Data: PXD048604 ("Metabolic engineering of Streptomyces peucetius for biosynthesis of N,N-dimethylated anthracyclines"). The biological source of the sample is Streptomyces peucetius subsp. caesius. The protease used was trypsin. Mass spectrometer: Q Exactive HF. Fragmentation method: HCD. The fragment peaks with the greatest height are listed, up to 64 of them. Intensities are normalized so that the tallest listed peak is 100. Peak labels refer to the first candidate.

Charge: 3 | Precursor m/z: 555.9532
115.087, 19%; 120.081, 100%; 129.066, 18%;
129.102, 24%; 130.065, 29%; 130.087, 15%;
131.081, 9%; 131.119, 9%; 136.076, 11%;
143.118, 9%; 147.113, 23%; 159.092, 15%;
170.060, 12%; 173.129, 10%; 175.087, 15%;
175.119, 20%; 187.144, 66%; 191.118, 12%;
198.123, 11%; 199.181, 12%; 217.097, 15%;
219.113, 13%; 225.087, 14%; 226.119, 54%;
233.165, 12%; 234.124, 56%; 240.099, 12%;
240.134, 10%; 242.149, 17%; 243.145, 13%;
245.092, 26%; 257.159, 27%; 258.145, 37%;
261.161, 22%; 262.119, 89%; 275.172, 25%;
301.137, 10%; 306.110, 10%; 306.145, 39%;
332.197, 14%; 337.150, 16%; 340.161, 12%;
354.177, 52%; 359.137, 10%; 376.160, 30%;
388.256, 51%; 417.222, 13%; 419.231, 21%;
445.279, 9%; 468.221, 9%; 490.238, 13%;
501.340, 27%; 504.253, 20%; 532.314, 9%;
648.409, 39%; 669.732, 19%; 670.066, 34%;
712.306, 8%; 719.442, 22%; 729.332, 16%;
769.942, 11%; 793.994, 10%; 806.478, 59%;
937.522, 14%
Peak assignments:
147.11,y1
275.17,y2
388.26,y3
501.34,y4
648.41,y5
719.44,y6
806.48,y7
937.52,y8
262.12,b2
376.16,b3
729.33,b6
129.10,y1-H2O
130.09,y1-NH3
257.16,y2-H2O
258.15,y2-NH3
245.09,b2-NH3
359.14,b3-NH3
712.31,b6-NH3
234.12,a2
191.12,internal-AF-CO
198.12,internal-PQ-CO
219.11,internal-AF
226.12,internal-PQ
233.17,internal-FI-CO
242.15,internal-LQ
261.16,internal-FI
306.15,internal-SAF
332.20,internal-AFI
340.16,internal-NPQ
354.18,internal-PQQ
419.23,internal-SAFI
445.28,internal-AFIL
468.22,internal-NPQQ
120.08,F immonium
Best candidate: NFNPQQMSAFILQK (near certain)
PTMs: none; Elemental formula: C75H116N20O21S; Calculated monoisotopic mass: 1664.8345 Da; Mass error: +2.0 ppm; Bond coverage: 10 of 13; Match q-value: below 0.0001; From protein: Chaperone protein DnaK (dnaK, A0ABY6IB50); Protein positions: 85-98; Protein's organism: Streptomyces peucetius; Order not shown by the fragments: N1-F2, P4-Q6